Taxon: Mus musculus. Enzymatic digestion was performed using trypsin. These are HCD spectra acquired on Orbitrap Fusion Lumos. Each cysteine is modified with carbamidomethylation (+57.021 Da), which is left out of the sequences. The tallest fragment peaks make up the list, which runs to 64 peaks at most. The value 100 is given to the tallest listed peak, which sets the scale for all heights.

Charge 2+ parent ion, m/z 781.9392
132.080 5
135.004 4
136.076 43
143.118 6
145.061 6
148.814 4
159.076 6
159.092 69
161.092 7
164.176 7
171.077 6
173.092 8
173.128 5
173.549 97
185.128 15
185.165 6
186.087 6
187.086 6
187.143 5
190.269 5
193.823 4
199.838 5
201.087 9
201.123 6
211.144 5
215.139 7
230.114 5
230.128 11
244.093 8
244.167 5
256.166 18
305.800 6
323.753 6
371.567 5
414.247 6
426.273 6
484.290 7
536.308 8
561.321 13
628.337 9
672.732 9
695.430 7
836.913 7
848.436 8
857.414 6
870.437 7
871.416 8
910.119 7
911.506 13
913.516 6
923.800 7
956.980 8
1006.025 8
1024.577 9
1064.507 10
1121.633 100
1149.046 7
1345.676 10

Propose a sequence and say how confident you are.
IAAWPISEFFLIR
Confidence: 99%

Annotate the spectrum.
159.092 imm W | 185.128 b2 | 256.166 b3 | 561.321 y9 2+ | 695.430 y5 | 911.506 y7 | 1024.577 y8 | 1121.633 y9

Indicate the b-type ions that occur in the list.
b2 and b3.

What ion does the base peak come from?
The ion y9 accounts for m/z 1121.633: the last 9 residues (PISEFFLIR), charge 1+.